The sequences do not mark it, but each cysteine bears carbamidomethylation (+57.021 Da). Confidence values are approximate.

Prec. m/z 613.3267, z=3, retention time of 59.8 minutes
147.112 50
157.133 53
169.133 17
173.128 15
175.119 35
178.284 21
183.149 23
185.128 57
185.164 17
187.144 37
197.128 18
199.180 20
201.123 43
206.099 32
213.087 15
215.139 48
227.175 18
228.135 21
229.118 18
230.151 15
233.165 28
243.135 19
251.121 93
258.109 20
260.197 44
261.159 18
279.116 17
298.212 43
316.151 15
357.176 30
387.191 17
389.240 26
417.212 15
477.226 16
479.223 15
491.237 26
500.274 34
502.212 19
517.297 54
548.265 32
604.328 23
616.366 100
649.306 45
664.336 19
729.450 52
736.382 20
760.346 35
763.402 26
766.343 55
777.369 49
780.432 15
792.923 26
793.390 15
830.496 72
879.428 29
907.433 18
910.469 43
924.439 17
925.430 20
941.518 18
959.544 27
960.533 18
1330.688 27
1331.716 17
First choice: MFTKEEIETLVQEIK
Match confidence: 99%
Modified residues: none; Chemical formula: C82H136N18O27S; Share of listed intensity explained: 37%; Bonds covered: 10 of 14; Order taken from the database: M1-F2, T3-E6
What each peak is:
147.11 y1
251.12 a2
260.20 y2
279.12 b2
357.18 int(VQE)
389.24 y3
491.24 b4-NH3
500.27 y4-NH3
517.30 y4
616.37 y5
729.45 y6
766.34 b6
780.43 y13 2+
830.50 y7
879.43 b7
959.54 y8

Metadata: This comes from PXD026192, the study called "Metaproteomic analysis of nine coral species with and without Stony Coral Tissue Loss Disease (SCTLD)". Sample conditions: organism: Dichocoenia stokesii; material: coral nubbin (tissue with skeleton). Protease for the digest: trypsin. The mass spectrometer was Orbitrap Fusion Lumos.